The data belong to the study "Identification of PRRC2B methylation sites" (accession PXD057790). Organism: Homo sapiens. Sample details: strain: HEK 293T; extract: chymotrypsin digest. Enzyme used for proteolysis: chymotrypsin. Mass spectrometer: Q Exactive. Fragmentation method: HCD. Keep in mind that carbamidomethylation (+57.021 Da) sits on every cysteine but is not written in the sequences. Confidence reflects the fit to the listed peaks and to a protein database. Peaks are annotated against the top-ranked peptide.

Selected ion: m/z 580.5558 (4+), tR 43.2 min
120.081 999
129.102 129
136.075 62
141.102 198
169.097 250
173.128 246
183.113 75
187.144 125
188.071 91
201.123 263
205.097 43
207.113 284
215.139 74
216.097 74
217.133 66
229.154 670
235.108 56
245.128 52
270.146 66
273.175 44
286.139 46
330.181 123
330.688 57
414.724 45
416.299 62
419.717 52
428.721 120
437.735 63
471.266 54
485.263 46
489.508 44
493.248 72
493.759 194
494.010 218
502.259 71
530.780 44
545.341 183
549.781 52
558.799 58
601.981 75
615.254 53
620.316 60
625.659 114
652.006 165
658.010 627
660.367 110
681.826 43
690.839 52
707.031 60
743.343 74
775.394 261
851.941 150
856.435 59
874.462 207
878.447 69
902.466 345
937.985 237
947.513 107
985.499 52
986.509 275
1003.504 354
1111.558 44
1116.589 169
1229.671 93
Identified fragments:
m/z 416.299: y3
m/z 545.341: y4
m/z 273.175: y4 2+
m/z 660.367: y5
m/z 330.688: y5 2+
m/z 775.394: y6
m/z 874.462: y7
m/z 437.735: y7 2+
m/z 1003.504: y8
m/z 502.259: y8 2+
m/z 1116.589: y9
m/z 558.799: y9 2+
m/z 1229.671: y10
m/z 851.941: y14 2+
m/z 902.466: y15 2+
m/z 601.981: y15 3+
m/z 937.985: y16 2+
m/z 625.659: y16 3+
m/z 986.509: y17 2+
m/z 658.010: y17 3+
m/z 493.759: y17 4+
m/z 707.031: y18 3+
m/z 201.123: b2
m/z 985.499: y8-H2O
m/z 493.248: y8-H2O 2+
m/z 183.113: b2-H2O
m/z 330.181: b3-H2O
m/z 173.128: a2
m/z 141.102: int. PA-CO
m/z 169.097: int. PA
m/z 207.113: int. SF-CO
m/z 217.133: int. FP-CO
m/z 235.108: int. SF
m/z 245.128: int. FP
m/z 270.146: int. PAT
m/z 615.254: int. PATGCQ
m/z 120.081: immonium F
m/z 494.010: y17 4+ isotope
Shortlist: {"ISFPATGCQKLIEVDDERKL": "99%"}
Mods: only the fixed ones
Explained intensity: 74%
Cleavages seen: 13 of 19
Protein: Small ribosomal subunit protein eS6 (RPS6, P62753)
Protein positions: 5-24
Protein's organism: Homo sapiens
Residues whose order the peaks leave open: I1-S2, G7-K10, R18-L20